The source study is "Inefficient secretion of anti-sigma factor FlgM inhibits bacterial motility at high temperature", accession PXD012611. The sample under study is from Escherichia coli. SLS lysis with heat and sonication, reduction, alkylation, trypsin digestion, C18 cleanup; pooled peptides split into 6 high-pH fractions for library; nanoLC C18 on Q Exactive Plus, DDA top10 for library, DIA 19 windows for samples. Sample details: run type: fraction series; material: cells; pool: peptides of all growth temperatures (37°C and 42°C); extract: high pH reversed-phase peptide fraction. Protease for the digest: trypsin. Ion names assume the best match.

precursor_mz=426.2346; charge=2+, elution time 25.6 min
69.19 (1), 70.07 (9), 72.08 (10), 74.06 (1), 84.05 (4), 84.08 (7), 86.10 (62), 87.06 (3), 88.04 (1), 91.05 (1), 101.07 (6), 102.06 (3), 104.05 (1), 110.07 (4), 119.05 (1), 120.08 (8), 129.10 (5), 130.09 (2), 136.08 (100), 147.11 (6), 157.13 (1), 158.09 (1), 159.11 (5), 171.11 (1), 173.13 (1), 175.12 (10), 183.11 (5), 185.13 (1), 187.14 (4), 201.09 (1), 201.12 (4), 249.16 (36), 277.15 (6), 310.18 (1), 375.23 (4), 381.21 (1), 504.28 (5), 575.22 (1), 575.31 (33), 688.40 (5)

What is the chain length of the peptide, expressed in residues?
A total of 7 residues.

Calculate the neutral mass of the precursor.
850.455 Da, the result of (m/z minus 1.00728) times 2.

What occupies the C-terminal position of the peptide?
Arginine (R).

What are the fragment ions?
mz,ion
175.12,y1 +R
375.23,y3 +SI
504.28,y4 +E
575.31,y5 +A
688.40,y6 +L
277.15,b2 +YL
158.09,y1-NH3
249.16,a2
157.13,int. LA-CO
173.13,int. SI-CO
183.11,int. SI-H2O
185.13,int. LA
201.09,int. AE
201.12,int. SI
84.05,immonium E-H2O
86.10,immonium L/I
102.06,immonium E
136.08,immonium Y

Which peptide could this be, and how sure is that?
YLAESIR
Confidence: 0.99
Runners-up: -

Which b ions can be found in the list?
b2.

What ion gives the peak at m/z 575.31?
At m/z 575.31: y5, corresponding to the last 5 residues (AESIR), charge 1+.